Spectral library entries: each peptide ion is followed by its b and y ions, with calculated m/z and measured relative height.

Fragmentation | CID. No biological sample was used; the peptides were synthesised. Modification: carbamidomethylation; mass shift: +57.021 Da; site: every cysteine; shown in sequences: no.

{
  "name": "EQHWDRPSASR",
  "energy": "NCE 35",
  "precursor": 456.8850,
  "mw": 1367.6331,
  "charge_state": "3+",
  "ms2": {"131.58": [1, "y2²⁺"],"167.10": [1, "y3²⁺"],"175.12": [1, "y1"],"198.09": [1, "b3²⁺"],"210.61": [1, "y4²⁺"],"258.11": [3, "b2"],"259.14": [2, "y5²⁺"],"262.15": [1, "y2"],"291.13": [1, "b4²⁺"],"333.19": [2, "y3"],"337.19": [25, "y6²⁺"],"394.70": [51, "y7²⁺"],"395.17": [51, "b3"],"420.22": [3, "y4"],"426.69": [5, "b6²⁺"],"475.22": [1, "b7²⁺"],"487.74": [100, "y8²⁺"],"517.27": [14, "y5"],"554.25": [2, "b9²⁺"],"556.27": [39, "y9²⁺"],"581.25": [2, "b4"],"597.77": [3, "b10²⁺"],"620.30": [2, "y10²⁺"],"673.37": [1, "y6"],"696.27": [1, "b5"],"788.40": [1, "y7"],"852.37": [1, "b6"],"949.43": [1, "b7"],"974.48": [1, "y8"],"1107.50": [1, "b9"]}
}

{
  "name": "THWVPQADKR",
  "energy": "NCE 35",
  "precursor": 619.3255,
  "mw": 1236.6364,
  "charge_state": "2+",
  "ms2": {"175.12": [2, "y1"],"239.11": [37, "b2"],"303.21": [30, "y2"],"309.17": [1, "y5²⁺"],"311.16": [1, "b5²⁺"],"357.70": [1, "y6²⁺"],"375.19": [1, "b6²⁺"],"407.23": [3, "y7²⁺"],"418.24": [1, "y3"],"425.19": [49, "b3"],"468.22": [1, "b8²⁺"],"489.28": [2, "y4"],"500.27": [7, "y8²⁺"],"524.26": [51, "b4"],"532.27": [3, "b9²⁺"],"568.80": [10, "y9²⁺"],"621.31": [1, "b5"],"714.39": [100, "y6"],"749.37": [1, "b6"],"813.46": [32, "y7"],"820.41": [1, "b7"],"935.44": [29, "b8"],"999.54": [74, "y8"],"1063.53": [4, "b9"],"1136.60": [1, "y9"]}
}

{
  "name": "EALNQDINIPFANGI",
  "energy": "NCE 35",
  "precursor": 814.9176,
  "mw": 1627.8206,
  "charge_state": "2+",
  "ms2": {"303.17": [1, "y3"],"314.17": [1, "b3"],"374.20": [1, "y4"],"428.21": [2, "b4"],"521.27": [1, "y5"],"556.27": [3, "b5"],"618.32": [100, "y6"],"671.30": [2, "b6"],"731.41": [6, "y7"],"784.38": [52, "b7"],"845.45": [11, "y8"],"898.43": [5, "b8"],"958.54": [2, "y9"],"1011.51": [85, "b9"],"1073.56": [2, "y10"],"1108.56": [1, "b10"],"1201.62": [1, "y11"],"1255.63": [3, "b11"],"1315.66": [3, "y12"],"1326.67": [2, "b12"],"1440.71": [1, "b13"]}
}

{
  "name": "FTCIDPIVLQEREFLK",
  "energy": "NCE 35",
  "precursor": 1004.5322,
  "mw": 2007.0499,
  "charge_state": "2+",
  "ms2": {"407.27": [2, "y3"],"409.15": [5, "b3"],"522.24": [2, "b4"],"531.80": [1, "y8²⁺"],"536.31": [1, "y4"],"581.33": [2, "y9²⁺"],"637.27": [16, "b5"],"686.40": [32, "y11²⁺"],"692.41": [8, "y5"],"734.32": [1, "b6"],"736.88": [1, "b12²⁺"],"743.92": [3, "y12²⁺"],"800.46": [3, "y13²⁺"],"801.40": [1, "b13²⁺"],"821.45": [8, "y6"],"847.40": [5, "b7"],"874.94": [2, "b14²⁺"],"880.47": [16, "y14²⁺"],"931.00": [2, "y15²⁺"],"931.48": [8, "b15²⁺"],"946.47": [8, "b8"],"949.51": [12, "y7"],"1059.55": [3, "b9"],"1062.59": [26, "y8"],"1161.66": [15, "y9"],"1187.61": [1, "b10"],"1274.75": [2, "y10"],"1316.66": [2, "b11"],"1371.80": [100, "y11"],"1472.76": [2, "b12"],"1486.83": [16, "y12"],"1599.91": [3, "y13"],"1601.80": [3, "b13"],"1748.87": [4, "b14"],"1759.94": [1, "y14"],"1861.95": [3, "b15"]}
}

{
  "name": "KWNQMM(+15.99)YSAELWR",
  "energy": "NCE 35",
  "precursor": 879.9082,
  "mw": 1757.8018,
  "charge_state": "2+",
  "ms2": {"315.18": [6, "b2"],"361.20": [8, "y2"],"381.20": [1, "y6²⁺"],"418.18": [3, "b6²⁺"],"429.22": [4, "b3"],"462.73": [4, "y7²⁺"],"474.28": [22, "y3"],"499.71": [2, "b7²⁺"],"536.25": [3, "y8²⁺"],"543.23": [5, "b8²⁺"],"557.28": [7, "b4"],"578.75": [4, "b9²⁺"],"603.32": [20, "y4"],"643.27": [5, "b10²⁺"],"665.80": [3, "y10²⁺"],"674.36": [21, "y5"],"688.32": [16, "b5"],"761.39": [32, "y6"],"815.86": [100, "y12²⁺"],"835.36": [66, "b6"],"924.46": [17, "y7"],"998.42": [5, "b7"],"1071.49": [14, "y8"],"1085.45": [5, "b8"],"1156.49": [4, "b9"],"1202.53": [21, "y9"],"1285.53": [8, "b10"],"1330.59": [8, "y10"],"1398.62": [7, "b11"],"1444.63": [19, "y11"],"1584.70": [7, "b12"],"1630.71": [8, "y12"]}
}

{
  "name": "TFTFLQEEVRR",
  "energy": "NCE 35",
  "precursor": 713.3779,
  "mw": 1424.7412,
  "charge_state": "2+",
  "ms2": {"249.12": [32, "b2"],"331.22": [4, "y2"],"350.17": [18, "b3"],"408.72": [4, "y6²⁺"],"430.29": [40, "y3"],"465.26": [15, "y7²⁺"],"497.24": [7, "b4"],"538.80": [29, "y8²⁺"],"559.33": [41, "y4"],"589.32": [39, "y9²⁺"],"610.32": [14, "b5"],"626.32": [4, "b10²⁺"],"662.85": [24, "y10²⁺"],"688.37": [20, "y5"],"738.38": [16, "b6"],"816.43": [17, "y6"],"867.42": [9, "b7"],"929.52": [11, "y7"],"996.47": [7, "b8"],"1076.58": [10, "y8"],"1095.54": [4, "b9"],"1177.63": [8, "y9"],"1251.64": [100, "b10"]}
}

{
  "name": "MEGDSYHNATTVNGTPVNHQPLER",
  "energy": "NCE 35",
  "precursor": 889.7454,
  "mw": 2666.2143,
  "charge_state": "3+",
  "ms2": {"261.09": [2, "b2"],"304.16": [1, "y2"],"318.11": [1, "b3"],"321.68": [1, "y5²⁺"],"390.21": [3, "y6²⁺"],"417.25": [2, "y3"],"433.14": [5, "b4"],"447.23": [6, "y7²⁺"],"467.67": [2, "b8²⁺"],"503.19": [2, "b9²⁺"],"514.30": [54, "y4"],"520.17": [1, "b5"],"545.29": [59, "y9²⁺"],"595.82": [7, "y10²⁺"],"604.24": [2, "b11²⁺"],"624.33": [10, "y11²⁺"],"642.36": [22, "y5"],"681.35": [12, "y12²⁺"],"683.23": [6, "b6"],"710.79": [2, "b13²⁺"],"730.88": [7, "y13²⁺"],"779.42": [24, "y6"],"781.41": [17, "y14²⁺"],"789.83": [9, "b15²⁺"],"820.29": [19, "b7"],"831.93": [100, "y15²⁺"],"838.35": [2, "b16²⁺"],"867.45": [13, "y16²⁺"],"893.46": [8, "y7"],"934.34": [9, "b8"],"993.00": [72, "y18²⁺"],"1005.37": [16, "b9"],"1013.44": [16, "b19²⁺"],"1077.47": [36, "b20²⁺"],"1089.58": [93, "y9"],"1106.42": [7, "b10"],"1118.05": [27, "y20²⁺"],"1126.00": [1, "b21²⁺"],"1175.56": [5, "y21²⁺"],"1190.63": [8, "y10"],"1204.07": [27, "y22²⁺"],"1207.47": [7, "b11"],"1247.06": [9, "b23²⁺"],"1247.65": [19, "y11"],"1306.54": [16, "b12"],"1361.69": [8, "y12"],"1420.58": [7, "b13"],"1460.76": [2, "y13"],"1477.60": [3, "b14"],"1561.81": [7, "y14"],"1578.65": [13, "b15"],"1662.86": [1, "y15"],"1733.89": [1, "y16"],"1774.77": [1, "b17"],"1888.81": [1, "b18"]}
}

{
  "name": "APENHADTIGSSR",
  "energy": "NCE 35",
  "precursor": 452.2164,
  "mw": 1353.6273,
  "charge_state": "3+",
  "ms2": {"169.10": [4, "b2"],"175.10": [1, "y3²⁺"],"175.12": [1, "y1"],"203.61": [1, "y4²⁺"],"260.15": [4, "y5²⁺"],"262.15": [2, "y2"],"275.12": [3, "b5²⁺"],"298.14": [1, "b3"],"310.64": [8, "b6²⁺"],"310.67": [8, "y6²⁺"],"349.18": [14, "y3"],"368.16": [19, "b7²⁺"],"368.19": [19, "y7²⁺"],"403.70": [2, "y8²⁺"],"406.20": [100, "y4"],"412.18": [1, "b4"],"418.68": [13, "b8²⁺"],"472.23": [2, "y9²⁺"],"475.22": [19, "b9²⁺"],"503.73": [6, "b10²⁺"],"519.29": [13, "y5"],"529.25": [6, "y10²⁺"],"547.25": [1, "b11²⁺"],"549.24": [6, "b5"],"590.77": [1, "b12²⁺"],"593.78": [35, "y11²⁺"],"620.28": [13, "b6"],"620.34": [13, "y6"],"642.30": [26, "y12²⁺"],"735.31": [10, "b7"],"735.36": [10, "y7"],"806.40": [1, "y8"],"836.35": [10, "b8"],"943.46": [1, "y9"],"949.44": [1, "b9"],"1006.46": [1, "b10"]}
}

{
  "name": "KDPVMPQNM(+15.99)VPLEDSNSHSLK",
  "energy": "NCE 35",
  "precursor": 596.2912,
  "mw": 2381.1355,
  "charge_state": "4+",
  "ms2": {"171.09": [1, "b3²⁺"],"174.12": [1, "y3²⁺"],"191.11": [1, "y5³⁺"],"229.13": [1, "y6³⁺"],"242.65": [1, "y4²⁺"],"244.13": [4, "b2"],"258.14": [1, "y7³⁺"],"260.20": [1, "y2"],"286.15": [1, "b5²⁺"],"286.16": [1, "y5²⁺"],"296.48": [1, "y8³⁺"],"334.68": [2, "b6²⁺"],"339.49": [1, "y9³⁺"],"341.18": [2, "b3"],"343.19": [3, "y6²⁺"],"347.23": [1, "y3"],"377.19": [1, "y10³⁺"],"386.70": [3, "y7²⁺"],"398.70": [8, "b7²⁺"],"409.54": [10, "y11³⁺"],"440.25": [16, "b4"],"442.56": [3, "y12³⁺"],"444.21": [4, "y8²⁺"],"455.73": [5, "b8²⁺"],"484.29": [2, "y4"],"491.57": [3, "y13³⁺"],"508.74": [2, "y9²⁺"],"529.24": [35, "b9²⁺"],"529.59": [35, "y14³⁺"],"565.28": [7, "y10²⁺"],"571.29": [86, "b5"],"571.32": [86, "y5"],"572.27": [34, "y15³⁺"],"578.78": [31, "b10²⁺"],"604.62": [100, "y16³⁺"],"613.80": [86, "y11²⁺"],"627.30": [1, "b11²⁺"],"648.30": [20, "y17³⁺"],"663.34": [32, "y12²⁺"],"668.34": [3, "b6"],"679.31": [8, "b18³⁺"],"681.33": [2, "y18³⁺"],"683.85": [1, "b12²⁺"],"685.36": [3, "y6"],"708.32": [7, "b19³⁺"],"713.68": [12, "y19³⁺"],"736.86": [23, "y13²⁺"],"748.37": [1, "b13²⁺"],"752.02": [8, "y20³⁺"],"772.39": [5, "y7"],"793.88": [81, "y14²⁺"],"796.40": [7, "b7"],"805.88": [1, "b14²⁺"],"849.40": [4, "b15²⁺"],"857.91": [7, "y15²⁺"],"887.42": [3, "y8"],"906.42": [26, "b16²⁺"],"906.43": [26, "y16²⁺"],"910.45": [1, "b8"],"1016.46": [4, "y9"],"1018.46": [1, "b18²⁺"],"1021.49": [1, "y18²⁺"],"1057.48": [1, "b9"],"1061.98": [1, "b19²⁺"],"1118.52": [1, "b20²⁺"],"1127.53": [1, "y20²⁺"],"1129.55": [1, "y10"],"1156.55": [1, "b10"],"1226.60": [2, "y11"],"1325.67": [1, "y12"]}
}

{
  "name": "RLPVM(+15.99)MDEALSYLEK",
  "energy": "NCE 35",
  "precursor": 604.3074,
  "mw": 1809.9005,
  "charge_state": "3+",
  "ms2": {"195.12": [1, "y3²⁺"],"233.66": [1, "b4²⁺"],"270.19": [4, "b2"],"276.16": [7, "y2"],"307.18": [12, "b5²⁺"],"320.17": [1, "y5²⁺"],"367.25": [1, "b3"],"372.70": [5, "b6²⁺"],"376.71": [6, "y6²⁺"],"389.24": [11, "y3"],"412.23": [5, "y7²⁺"],"430.21": [12, "b7²⁺"],"466.31": [13, "b4"],"476.75": [2, "y8²⁺"],"494.73": [30, "b8²⁺"],"530.25": [100, "b9²⁺"],"534.27": [6, "y9²⁺"],"552.30": [37, "y4"],"586.79": [84, "b10²⁺"],"599.79": [1, "y10²⁺"],"613.35": [19, "b5"],"630.31": [52, "b11²⁺"],"639.33": [80, "y5"],"673.30": [4, "y11²⁺"],"711.84": [8, "b12²⁺"],"744.39": [6, "b6"],"752.42": [50, "y6"],"768.38": [39, "b13²⁺"],"771.36": [3, "y13²⁺"],"823.46": [28, "y7"],"832.90": [52, "b14²⁺"],"859.42": [5, "b7"],"952.50": [10, "y8"],"988.46": [5, "b8"],"1059.50": [10, "b9"],"1067.53": [4, "y9"],"1172.58": [1, "b10"],"1198.57": [5, "y10"],"1422.68": [1, "b12"]}
}

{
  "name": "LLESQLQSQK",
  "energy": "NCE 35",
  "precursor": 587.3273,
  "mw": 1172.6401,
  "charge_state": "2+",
  "ms2": {"227.18": [31, "b2"],"275.17": [3, "y2"],"302.18": [1, "y5²⁺"],"356.22": [17, "b3"],"362.20": [63, "y3"],"366.21": [1, "y6²⁺"],"409.72": [1, "y7²⁺"],"443.25": [5, "b4"],"474.24": [28, "y8²⁺"],"490.26": [39, "y4"],"530.79": [14, "y9²⁺"],"571.31": [17, "b5"],"603.35": [35, "y5"],"684.39": [23, "b6"],"731.40": [15, "y6"],"812.45": [38, "b7"],"818.44": [71, "y7"],"899.48": [4, "b8"],"947.48": [100, "y8"],"1027.54": [9, "b9"],"1060.56": [3, "y9"]}
}

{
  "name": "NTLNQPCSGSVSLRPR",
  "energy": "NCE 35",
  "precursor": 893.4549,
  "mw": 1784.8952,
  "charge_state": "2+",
  "ms2": {"272.17": [12, "y2"],"329.18": [13, "b3"],"436.26": [3, "y8²⁺"],"443.22": [7, "b4"],"541.36": [5, "y4"],"559.79": [5, "y10²⁺"],"571.28": [33, "b5"],"608.32": [45, "y11²⁺"],"628.39": [7, "y5"],"672.35": [18, "y12²⁺"],"727.46": [13, "y6"],"729.37": [48, "y13²⁺"],"785.91": [45, "y14²⁺"],"806.40": [12, "b15²⁺"],"814.49": [48, "y7"],"828.37": [7, "b7"],"836.43": [34, "y15²⁺"],"871.51": [100, "y8"],"958.54": [11, "y9"],"972.42": [8, "b9"],"1059.45": [15, "b10"],"1118.57": [8, "y10"],"1158.52": [1, "b11"],"1215.63": [69, "y11"],"1245.55": [4, "b12"],"1343.68": [4, "y12"],"1358.64": [4, "b13"],"1457.73": [2, "y13"],"1514.74": [40, "b14"],"1611.79": [8, "b15"]}
}

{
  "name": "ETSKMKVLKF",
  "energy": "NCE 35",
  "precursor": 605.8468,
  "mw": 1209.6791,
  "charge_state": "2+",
  "ms2": {"231.10": [4, "b2"],"289.14": [1, "b5²⁺"],"294.18": [18, "y2"],"317.72": [1, "y5²⁺"],"353.18": [3, "b6²⁺"],"383.24": [16, "y6²⁺"],"407.27": [4, "y3"],"446.22": [2, "b4"],"447.29": [4, "y7²⁺"],"459.26": [16, "b8²⁺"],"506.33": [15, "y4"],"523.31": [100, "b9²⁺"],"541.33": [8, "y9²⁺"],"577.27": [43, "b5"],"634.43": [4, "y5"],"705.36": [13, "b6"],"765.47": [3, "y6"],"804.43": [2, "b7"],"917.51": [39, "b8"],"980.60": [1, "y8"],"1045.61": [21, "b9"],"1081.64": [2, "y9"]}
}